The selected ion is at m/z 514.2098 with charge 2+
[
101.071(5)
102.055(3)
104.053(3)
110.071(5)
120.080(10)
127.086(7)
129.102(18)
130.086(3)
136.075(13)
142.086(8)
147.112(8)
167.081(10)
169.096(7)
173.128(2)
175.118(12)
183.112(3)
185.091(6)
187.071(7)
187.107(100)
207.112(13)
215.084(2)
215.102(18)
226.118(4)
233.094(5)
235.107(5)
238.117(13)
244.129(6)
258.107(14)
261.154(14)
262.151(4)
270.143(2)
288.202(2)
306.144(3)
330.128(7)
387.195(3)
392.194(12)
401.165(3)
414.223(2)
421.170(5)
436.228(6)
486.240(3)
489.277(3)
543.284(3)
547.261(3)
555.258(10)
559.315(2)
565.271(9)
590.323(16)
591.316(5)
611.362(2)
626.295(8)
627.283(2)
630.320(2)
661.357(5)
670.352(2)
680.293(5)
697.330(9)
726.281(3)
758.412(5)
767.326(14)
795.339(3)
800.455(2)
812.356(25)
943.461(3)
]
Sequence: EMSDEFNR (confidence 0.90)
PTMs: none; Formula: C41H62N12O17S; Monoisotopic mass: 1026.4077 Da; Precursor mass error: -2.5 ppm; Matched intensity: 14%; Cleavages seen: 5 of 7; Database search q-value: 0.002
Peak labels:
ion	m/z
a1	102.055
M immonium	104.053
F immonium	120.080
y1	175.118
a2	233.094
y3	436.228
y4-18	547.261
y4	565.271
y5	680.293
y6	767.326

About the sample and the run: Sample origin: Vibrio cholerae O1 biovar El Tor str. N16961. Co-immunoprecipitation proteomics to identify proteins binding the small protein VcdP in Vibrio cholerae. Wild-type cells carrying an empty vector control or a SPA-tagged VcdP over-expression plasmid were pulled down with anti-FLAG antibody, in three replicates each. Conditions of this sample: material: cell lysate immunoprecipitate; genotype: wild type with empty vector control; treatment: anti-FLAG pull-down; medium: LB; time: mid-log phase. Proteolysis was carried out with trypsin. Instrument = Q Exactive Plus; fragmentation = HCD.